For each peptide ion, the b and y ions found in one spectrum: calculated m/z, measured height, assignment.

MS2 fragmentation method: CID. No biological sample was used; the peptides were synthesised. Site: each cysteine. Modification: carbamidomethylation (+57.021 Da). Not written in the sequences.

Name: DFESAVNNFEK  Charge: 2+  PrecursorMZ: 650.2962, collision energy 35
263.1026 / 216 <b2>, 276.1554 / 70 <y2>, 392.1452 / 227 <b3>, 411.2112 / 9 <y7++>,
423.2238 / 136 <y3>, 454.7273 / 5 <y8++>, 479.1772 / 122 <b4>, 519.2485 / 191 <y9++>,
537.2667 / 181 <y4>, 550.2144 / 424 <b5>, 592.7828 / 31 <y10++>, 651.3097 / 1 <y5>,
750.3781 / 999 <y6>, 763.3257 / 84 <b7>, 821.4152 / 362 <y7>, 877.3687 / 81 <b8>,
908.4472 / 805 <y8>, 1024.4370 / 89 <b9>, 1037.4899 / 389 <y9>, 1153.4796 / 204 <b10>,
1184.5582 / 1 <y10>

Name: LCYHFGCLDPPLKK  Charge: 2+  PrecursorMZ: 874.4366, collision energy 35
274.1220 / 2 <b2>, 275.2078 / 5 <y2>, 388.2918 / 5 <y3>, 437.1853 / 9 <b3>,
485.3446 / 15 <y4>, 514.2839 / 2 <y9++>, 574.2442 / 14 <b4>, 582.3973 / 693 <y5>,
583.7415 / 146 <b9++>, 632.2679 / 2 <b10++>, 656.3475 / 8 <y11++>, 680.7943 / 6 <b11++>,
697.4243 / 7 <y6>, 721.3126 / 42 <b5>, 737.3363 / 32 <b12++>, 737.8792 / 32 <y12++>,
778.3341 / 10 <b6>, 801.3838 / 19 <b13++>, 810.5084 / 44 <y7>, 817.8945 / 10 <y13++>,
938.3647 / 8 <b7>, 970.5390 / 5 <y8>, 1027.5604 / 45 <y9>, 1051.4489 / 17 <b8>,
1166.4757 / 999 <b9>, 1174.6289 / 36 <y10>, 1263.5286 / 6 <b10>, 1311.6877 / 14 <y11>,
1360.5813 / 1 <b11>, 1473.6654 / 22 <b12>, 1474.7511 / 26 <y12>, 1601.7604 / 4 <b13>

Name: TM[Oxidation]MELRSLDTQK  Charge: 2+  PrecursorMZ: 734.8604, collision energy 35
249.0903 / 23 <b2>, 275.1714 / 73 <y2>, 346.1847 / 16 <y6++>, 376.2191 / 786 <y3>,
380.1308 / 56 <b3>, 424.2352 / 53 <y7++>, 433.1989 / 73 <b7++>, 480.7773 / 49 <y8++>,
491.2460 / 99 <y4>, 509.1734 / 86 <b4>, 545.2986 / 107 <y9++>, 547.2545 / 53 <b9++>,
597.7783 / 91 <b10++>, 604.3301 / 165 <y5>, 610.8188 / 170 <y10++>, 622.2575 / 106 <b5>,
661.8076 / 222 <b11++>, 684.3365 / 102 <y11++>, 691.3621 / 529 <y6>, 778.3586 / 78 <b6>,
847.4632 / 48 <y7>, 865.3906 / 86 <b7>, 960.5472 / 200 <y8>, 978.4747 / 177 <b8>,
1089.5898 / 33 <y9>, 1093.5016 / 999 <b9>, 1194.5493 / 77 <b10>, 1220.6304 / 80 <y10>,
1322.6079 / 215 <b11>

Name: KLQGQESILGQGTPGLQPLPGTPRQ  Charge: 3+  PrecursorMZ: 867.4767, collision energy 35
242.1863 / 1 <b2>, 251.1426 / 1 <y4++>, 278.1661 / 1 <b5++>, 303.1775 / 5 <y2>,
328.1797 / 43 <y6++>, 370.2449 / 9 <b3>, 386.2034 / 1 <b7++>, 400.2303 / 147 <y3>,
427.2664 / 9 <b4>, 433.2481 / 57 <y8++>, 497.2774 / 45 <y9++>, 499.2875 / 15 <b9++>,
501.2780 / 24 <y4>, 527.7982 / 9 <b10++>, 553.8195 / 6 <y10++>, 555.3250 / 15 <b5>,
558.2994 / 36 <y5>, 582.3302 / 5 <y11++>, 620.3383 / 37 <b12++>, 630.8566 / 418 <y12++>,
655.3522 / 999 <y6>, 670.8621 / 161 <b13++>, 681.3804 / 47 <y13++>, 684.3675 / 31 <b6>,
709.8912 / 76 <y14++>, 719.3884 / 75 <b14++>, 747.8992 / 25 <b15++>, 768.4363 / 38 <y7>,
771.3995 / 63 <b7>, 773.9205 / 17 <y15++>, 802.4312 / 124 <y16++>, 804.4412 / 221 <b16++>,
858.9732 / 50 <y17++>, 865.4890 / 1 <y8>, 868.4705 / 1 <b17++>, 884.4836 / 87 <b8>,
915.5153 / 83 <y18++>, 916.9969 / 29 <b18++>, 973.5389 / 907 <b19++>, 993.5476 / 191 <y9>,
997.5677 / 135 <b9>, 1022.0653 / 10 <b20++>, 1050.5760 / 31 <b21++>, 1054.5891 / 40 <b10>,
1087.5818 / 7 <y21++>, 1101.0999 / 257 <b22++>, 1106.6317 / 28 <y10>, 1116.0925 / 12 <y22++>,
1149.6262 / 7 <b23++>, 1163.6531 / 40 <y11>, 1182.6477 / 81 <b11>, 1227.6768 / 346 <b24++>,
1236.6639 / 8 <y24++>, 1239.6692 / 27 <b12>, 1260.7059 / 278 <y12>, 1340.7168 / 308 <b13>,
1361.7535 / 7 <y13>, 1418.7750 / 17 <y14>, 1437.7697 / 3 <b14>, 1494.7911 / 8 <b15>,
1546.8336 / 1 <y15>, 1603.8551 / 3 <y16>, 1607.8751 / 38 <b16>, 1716.9391 / 1 <y17>,
1735.9337 / 42 <b17>, 1946.0706 / 6 <b19>

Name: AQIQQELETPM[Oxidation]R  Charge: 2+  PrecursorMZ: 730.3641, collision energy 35
200.1030 / 1 <b2>, 313.1870 / 67 <b3>, 322.1544 / 15 <y2>, 381.6944 / 1 <y6++>,
419.2071 / 758 <y3>, 441.2456 / 57 <b4>, 446.2157 / 1 <y7++>, 510.2449 / 8 <y8++>,
520.2548 / 999 <y4>, 569.3042 / 83 <b5>, 574.2742 / 45 <y9++>, 630.8163 / 321 <y10++>,
649.2974 / 423 <y5>, 694.8456 / 20 <y11++>, 698.3468 / 273 <b6>, 762.3815 / 294 <y6>,
811.4308 / 195 <b7>, 891.4241 / 259 <y7>, 940.4734 / 547 <b8>, 1019.4826 / 341 <y8>,
1041.5211 / 503 <b9>, 1138.5739 / 4 <b10>, 1147.5413 / 225 <y9>, 1260.6252 / 148 <y10>,
1285.6093 / 40 <b11>

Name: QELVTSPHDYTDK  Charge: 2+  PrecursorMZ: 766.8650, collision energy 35
262.1397 / 54 <y2>, 363.1874 / 159 <y3>, 371.1925 / 30 <b3>, 438.1983 / 119 <y7++>,
470.2609 / 61 <b4>, 481.7143 / 36 <y8++>, 504.2433 / 6 <b9++>, 526.2507 / 320 <y4>,
532.2382 / 352 <y9++>, 571.3086 / 39 <b5>, 581.7724 / 83 <y10++>, 638.3144 / 520 <y11++>,
641.2777 / 403 <y5>, 693.8123 / 90 <b12++>, 778.3366 / 66 <y6>, 875.3893 / 878 <y7>,
962.4214 / 624 <y8>, 1007.4792 / 254 <b9>, 1063.4691 / 999 <y9>, 1162.5375 / 258 <y10>,
1170.5426 / 340 <b10>, 1271.5902 / 60 <b11>, 1275.6216 / 102 <y11>, 1386.6172 / 356 <b12>,
1404.6642 / 50 <y12>

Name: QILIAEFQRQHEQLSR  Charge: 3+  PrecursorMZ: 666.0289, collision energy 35
188.1212 / 1 <y3++>, 242.1499 / 23 <b2>, 252.1505 / 7 <y4++>, 262.1510 / 7 <y2>,
355.2340 / 42 <b3>, 375.2350 / 26 <y3>, 385.2012 / 23 <y6++>, 449.2305 / 10 <y7++>,
468.3181 / 16 <b4>, 503.2936 / 58 <y4>, 527.2811 / 47 <y8++>, 539.3552 / 19 <b5>,
550.3166 / 34 <b9++>, 591.3104 / 66 <y9++>, 614.3458 / 66 <b10++>, 632.3362 / 77 <y5>,
664.8445 / 32 <y10++>, 729.3658 / 212 <y11++>, 747.3966 / 39 <b12++>, 764.8844 / 760 <y12++>,
769.3951 / 26 <y6>, 811.4259 / 11 <b13++>, 815.4662 / 21 <b7>, 821.4265 / 331 <y13++>,
877.9684 / 999 <y14++>, 897.4537 / 23 <y7>, 934.5105 / 55 <y15++>, 1053.5548 / 54 <y8>,
1099.6259 / 6 <b9>, 1181.6134 / 1 <y9>, 1227.6844 / 1 <b10>, 1328.6818 / 1 <y10>